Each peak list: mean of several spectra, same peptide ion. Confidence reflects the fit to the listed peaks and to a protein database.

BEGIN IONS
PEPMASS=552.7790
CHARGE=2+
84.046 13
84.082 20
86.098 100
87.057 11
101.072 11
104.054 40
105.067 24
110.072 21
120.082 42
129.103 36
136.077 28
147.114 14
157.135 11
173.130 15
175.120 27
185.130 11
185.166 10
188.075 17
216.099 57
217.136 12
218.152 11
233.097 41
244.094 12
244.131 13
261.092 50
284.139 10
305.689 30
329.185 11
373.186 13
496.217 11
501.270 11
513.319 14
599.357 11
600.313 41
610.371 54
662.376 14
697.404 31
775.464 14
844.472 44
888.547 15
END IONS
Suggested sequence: MEFSPPLQR, probability 99%
PTMs: none
Calculated monoisotopic mass: 1103.5434 Da
Cleavages seen: 5 of 8
Taxon: Escherichia coli
Order not fixed by the main ion series: M1-E2, P6-Q8
Annotated peaks:
y1 175.120
y4 513.319
y5 610.371
y5(2+) 305.689
y6 697.404
y7 844.472
b2 261.092
a2 233.097
immonium E-H2O 84.046
immonium L/I 86.098
immonium Q 101.072
immonium M 104.054
immonium F 120.082

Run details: Source species: Escherichia coli. Ion dissociation was performed by HCD.